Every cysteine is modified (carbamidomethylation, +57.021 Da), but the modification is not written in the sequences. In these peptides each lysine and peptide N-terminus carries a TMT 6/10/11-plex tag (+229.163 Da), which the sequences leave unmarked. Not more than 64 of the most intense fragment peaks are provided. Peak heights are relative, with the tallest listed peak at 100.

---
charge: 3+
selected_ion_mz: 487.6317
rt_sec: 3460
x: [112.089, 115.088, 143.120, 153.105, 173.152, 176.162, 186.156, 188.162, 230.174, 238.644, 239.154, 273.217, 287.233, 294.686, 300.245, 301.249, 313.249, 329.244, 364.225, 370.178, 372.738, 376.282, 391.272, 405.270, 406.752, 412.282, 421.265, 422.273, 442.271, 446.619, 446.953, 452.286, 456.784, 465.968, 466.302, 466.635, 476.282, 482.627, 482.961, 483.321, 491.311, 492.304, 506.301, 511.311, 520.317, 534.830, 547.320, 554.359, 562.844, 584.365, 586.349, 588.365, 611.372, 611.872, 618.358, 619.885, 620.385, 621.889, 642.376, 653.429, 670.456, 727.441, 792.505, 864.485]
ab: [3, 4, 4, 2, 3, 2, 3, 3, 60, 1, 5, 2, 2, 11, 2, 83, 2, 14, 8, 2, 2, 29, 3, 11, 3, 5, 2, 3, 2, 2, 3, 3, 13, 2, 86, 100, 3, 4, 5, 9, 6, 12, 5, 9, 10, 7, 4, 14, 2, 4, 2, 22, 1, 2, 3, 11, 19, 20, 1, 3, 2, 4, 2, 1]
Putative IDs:
#1 VM(ox)AAVRPDK - 99%
Modifications: oxidation on M2
Elemental formula: C58[13C]8H115N15[15N]2O17S
Calculated monoisotopic mass: 1459.8587 Da
Backbone bonds with an ion: 8 of 8
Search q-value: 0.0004
Order not fixed by the main ion series: none
Interpreted peaks: 466.635: precursor-CH4SO+++ iso1 | 466.302: precursor-CH4SO+++ | 301.249: a(1) | 230.174: intact tag | 376.282: y(1) | 588.365: y(3) | 554.359: b(4)-CH4SO | 329.244: b(1) | 294.686: y(3)++ | 483.321: b(3)-CH4SO | 364.225: y(4)-NH3++ | 491.311: y(2) | 412.282: b(2)-CH4SO | 547.320: b(3) | 727.441: y(4)-NH3 | 653.429: b(5)-CH4SO | 618.358: b(4) | 112.089: imm. R-NH3 | 476.282: b(2) | 422.273: y(5)++ | 372.738: y(4)++

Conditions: Organism: Desulfitobacterium hafniense DCB-2. Sample details: strain: DCB-2; material: cells; extract: OFF-Gel peptide fraction; fraction: 12. Digestion protease: trypsin. Precursors were fragmented using HCD; instrument: Orbitrap Fusion Lumos.